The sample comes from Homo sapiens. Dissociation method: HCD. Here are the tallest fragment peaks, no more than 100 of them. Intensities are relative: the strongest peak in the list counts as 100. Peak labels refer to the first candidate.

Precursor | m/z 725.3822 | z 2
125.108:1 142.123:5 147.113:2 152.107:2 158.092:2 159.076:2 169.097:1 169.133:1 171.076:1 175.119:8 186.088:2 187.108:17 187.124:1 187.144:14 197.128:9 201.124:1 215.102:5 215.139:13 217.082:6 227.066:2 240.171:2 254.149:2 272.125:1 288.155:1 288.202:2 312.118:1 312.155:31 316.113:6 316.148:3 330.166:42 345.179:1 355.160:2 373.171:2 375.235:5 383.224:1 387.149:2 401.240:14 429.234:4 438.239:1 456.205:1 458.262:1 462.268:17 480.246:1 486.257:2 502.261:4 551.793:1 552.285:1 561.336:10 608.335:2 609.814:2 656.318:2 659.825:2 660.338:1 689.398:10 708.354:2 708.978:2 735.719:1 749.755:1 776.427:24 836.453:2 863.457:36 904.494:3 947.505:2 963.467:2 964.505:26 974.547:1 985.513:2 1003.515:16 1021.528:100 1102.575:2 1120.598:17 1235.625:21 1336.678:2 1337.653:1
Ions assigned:
* 1021.528 = y(10)
* 330.166 = b(3)
* 863.457 = y(8)
* 312.155 = b(3)-H2O
* 964.505 = y(9)
* 776.427 = y(7)
* 1235.625 = y(12)
* 187.108 = int VS
* 462.268 = y(4)
* 1120.598 = y(11)
* 1003.515 = y(10)-H2O
* 401.240 = a(4)
* 187.144 = a(2)
* 215.139 = b(2)
* 561.336 = y(5)
* 689.398 = y(6)
* 197.128 = b(2)-H2O
* 175.119 = y(1)
* 217.082 = int TD
* 375.235 = y(3)
* 215.102 = int DV
* 502.261 = y(10)-H2O^2
* 429.234 = b(4)
* 288.202 = y(2)
* 158.092 = y(1)-NH3
* 1336.678 = y(13)
* 373.171 = int TDVG
* 486.257 = b(5)
* 159.076 = int GT
* 458.262 = a(5)
* 551.793 = y(11)-H2O^2
* 272.125 = int DVG
* 169.097 = int VS-H2O
* 201.124 = int SL
* 288.155 = int SSL
* 552.285 = y(11)-NH3^2
* 345.179 = int VGTS
Leading candidate: LTDVGTSSQVSSLR
Probability: 99%
Competing matches: nothing close
Mods: none | Calculated mass: 1448.7471 Da | Precursor error: +1.9 ppm | Matched intensity: 87% | Backbone bonds with an ion: 13 of 13 | Species: Homo sapiens | Order not shown by the fragments: none